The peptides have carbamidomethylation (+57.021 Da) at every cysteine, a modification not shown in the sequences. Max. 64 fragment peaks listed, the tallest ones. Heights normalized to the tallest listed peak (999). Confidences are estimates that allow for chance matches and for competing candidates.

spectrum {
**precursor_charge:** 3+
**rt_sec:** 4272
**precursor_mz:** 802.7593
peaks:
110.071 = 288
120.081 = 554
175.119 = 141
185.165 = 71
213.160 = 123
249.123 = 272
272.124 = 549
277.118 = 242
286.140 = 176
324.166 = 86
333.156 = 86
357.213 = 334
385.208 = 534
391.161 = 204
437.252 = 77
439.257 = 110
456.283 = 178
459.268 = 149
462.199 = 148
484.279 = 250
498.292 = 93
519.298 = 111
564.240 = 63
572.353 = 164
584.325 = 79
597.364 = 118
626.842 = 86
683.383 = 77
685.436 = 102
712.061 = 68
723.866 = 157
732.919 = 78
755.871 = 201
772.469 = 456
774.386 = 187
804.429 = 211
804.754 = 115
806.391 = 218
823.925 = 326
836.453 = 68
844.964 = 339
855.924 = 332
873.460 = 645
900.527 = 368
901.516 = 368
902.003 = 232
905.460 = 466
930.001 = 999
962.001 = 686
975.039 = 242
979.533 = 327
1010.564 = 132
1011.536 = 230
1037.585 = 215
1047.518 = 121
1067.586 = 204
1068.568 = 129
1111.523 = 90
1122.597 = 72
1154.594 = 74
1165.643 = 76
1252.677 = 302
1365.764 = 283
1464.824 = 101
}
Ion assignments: y1+ at 175.119, b3+ at 272.124, int(GDL) at 286.140, a4+ at 357.213, b4+ at 385.208, a5+ at 456.283, int(PGSGY) at 462.199, b5+ at 484.279, b6+ at 597.364, y13-CH4SO++ at 723.866, y13++ at 755.871, y14-CH4SO++ at 774.386, y14++ at 806.391, y15-CH4SO++ at 823.925, y15++ at 855.924, y16-CH4SO++ at 873.460, y16++ at 905.460, y17-CH4SO++ at 930.001, y17++ at 962.001, y18-CH4SO++ at 979.533, y18++ at 1011.536, y10-CH4SO+ at 1047.518, y10+ at 1111.523
Peptide matches:
* VGDLVIVVTGWRPGSGYTNIM[+15.9949]R, probability 85%
Calculated mass: 2405.2526 Da | Intensity explained: 51% | Bonds covered: 9 of 21 | Taxon: Mus musculus | Residues the ladder does not order: V1-D3, G10-R12, P13-M21

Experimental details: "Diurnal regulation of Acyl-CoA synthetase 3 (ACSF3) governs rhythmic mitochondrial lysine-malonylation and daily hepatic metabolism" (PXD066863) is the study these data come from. Sample source (organism): Mus musculus. Sample details: material: liver; genotype: Acsf3 knockdown (sh-Acsf3); time: 21 hour; extract: anti-malonyl-lysine antibody enrichment; spike-in: heavy SILAC liver reference mix. Protein digestion was performed with trypsin. These are HCD spectra acquired on Orbitrap Exploris 480.